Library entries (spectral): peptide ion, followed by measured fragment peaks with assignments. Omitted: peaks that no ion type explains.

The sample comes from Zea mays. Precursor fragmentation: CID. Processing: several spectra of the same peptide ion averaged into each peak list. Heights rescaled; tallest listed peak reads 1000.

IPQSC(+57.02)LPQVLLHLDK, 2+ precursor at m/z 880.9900
226.114/55 PQ internal
339.197/91 b3
375.218/106 y3
426.230/99 b4
473.174/107 PQSC(+57.02) internal
495.247/72 y4-NH3
512.276/309 y4
568.248/60 b5-H2O
608.334/114 y5-NH3
625.357/168 y5
671.343/116 a6
688.403/68 PQVLLH internal
693.871/163 b12^2
699.340/474 b6
738.438/161 y6
750.414/129 b13^2
767.404/116 y13-NH3^2
775.912/128 y13^2
807.922/148 b14^2
815.931/89 y14-NH3^2
824.436/1000 y14^2
837.506/62 y7
871.975/141 p-H2O^2
924.449/71 b8
1023.517/108 b9
1062.613/541 y9
1136.595/75 b10
1175.703/74 y10
1335.728/64 y11
1386.744/39 b12
1422.772/51 y12
1423.766/59 y12 13C
Assignment confidence: very high